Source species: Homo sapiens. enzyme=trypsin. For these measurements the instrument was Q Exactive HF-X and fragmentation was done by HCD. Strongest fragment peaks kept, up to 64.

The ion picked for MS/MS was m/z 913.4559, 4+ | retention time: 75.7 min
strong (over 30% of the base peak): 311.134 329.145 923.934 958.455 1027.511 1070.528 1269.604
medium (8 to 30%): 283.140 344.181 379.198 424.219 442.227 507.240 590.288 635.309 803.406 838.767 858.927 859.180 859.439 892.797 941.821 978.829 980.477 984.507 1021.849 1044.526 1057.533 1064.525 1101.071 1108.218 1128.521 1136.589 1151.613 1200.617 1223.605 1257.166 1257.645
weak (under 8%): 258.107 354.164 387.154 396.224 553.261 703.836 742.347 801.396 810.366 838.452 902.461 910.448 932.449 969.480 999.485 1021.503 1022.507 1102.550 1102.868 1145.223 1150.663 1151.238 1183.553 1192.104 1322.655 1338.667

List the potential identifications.
EAQLEEQFYLQALKLPNQTHPDVPVGDESQAR
Certainty: high, 99%

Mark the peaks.
590.288 = y5 | 958.455 = y9 | 1057.533 = y10 +V | 1269.604 = y12 +PD | 635.309 = y12^2+ | 703.836 = y13^2+ +H | 923.934 = y17^2+ | 980.477 = y18^2+ +L | 1044.526 = y19^2+ +K | 1101.071 = y20^2+ +L | 1136.589 = y21^2+ +A | 1200.617 = y22^2+ +Q | 1257.166 = y23^2+ +L | 838.452 = y23^3+ | 1338.667 = y24^2+ +Y | 892.797 = y24^3+ | 941.821 = y25^3+ +F | 984.507 = y26^3+ +Q | 1027.511 = y27^3+ +E | 1070.528 = y28^3+ +E | 1108.218 = y29^3+ +L | 329.145 = b3 +EAQ | 442.227 = b4 +L | 1192.104 = y22-NH3^2+ | 311.134 = b3-H2O | 424.219 = b4-H2O | 553.261 = b5-H2O | 810.366 = b7-H2O | 258.107 = EQ internal

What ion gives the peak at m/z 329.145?
m/z 329.145 is identified as b3, representing the first 3 residues (EAQ), charge 1+.

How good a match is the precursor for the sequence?
-1.8 ppm, based on a calculated m/z of 913.4576.